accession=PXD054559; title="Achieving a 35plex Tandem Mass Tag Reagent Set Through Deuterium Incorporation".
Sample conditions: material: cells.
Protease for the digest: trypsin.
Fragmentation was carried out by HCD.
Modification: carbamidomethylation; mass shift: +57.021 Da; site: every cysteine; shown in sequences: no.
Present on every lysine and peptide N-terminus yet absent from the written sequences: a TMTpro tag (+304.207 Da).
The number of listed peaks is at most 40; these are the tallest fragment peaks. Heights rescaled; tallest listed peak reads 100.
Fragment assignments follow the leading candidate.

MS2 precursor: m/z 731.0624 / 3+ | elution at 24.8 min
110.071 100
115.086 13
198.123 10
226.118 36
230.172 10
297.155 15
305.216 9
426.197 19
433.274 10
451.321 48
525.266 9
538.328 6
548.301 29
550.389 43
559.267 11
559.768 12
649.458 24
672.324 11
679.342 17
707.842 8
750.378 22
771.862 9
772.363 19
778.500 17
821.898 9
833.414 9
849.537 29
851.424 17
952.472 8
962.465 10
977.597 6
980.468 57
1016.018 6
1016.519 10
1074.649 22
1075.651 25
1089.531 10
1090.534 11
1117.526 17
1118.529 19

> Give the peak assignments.
y1 +K 451.321; y2 +V 550.389; y3 +V 649.458; y4 +E 778.500; y5 +A 849.537; y6 +Q 977.597; y7 +P 1074.649; b1 +Q 433.274; b2 +D 548.301; b3 +M 679.342; b4 +A 750.378; b5 +T 851.424; b6 +E 980.468; b7 +H 1117.526; b7++ 559.267; b11++ 771.862; b5-H2O 833.414; b6-H2O 962.465; a6 952.472; a7 1089.531; internal-PQ-CO 198.123; internal-PQ 226.118; internal-PQA 297.155; internal-PQAE 426.197; internal-PQAEV 525.266; Imm-H 110.071; tag ion 305.216; b7++ isotope 559.768; y7 isotope 1075.651; a7 isotope 1090.534; b7 isotope 1118.529

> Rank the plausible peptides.
QDMATEHPQAEVVK, probability 0.99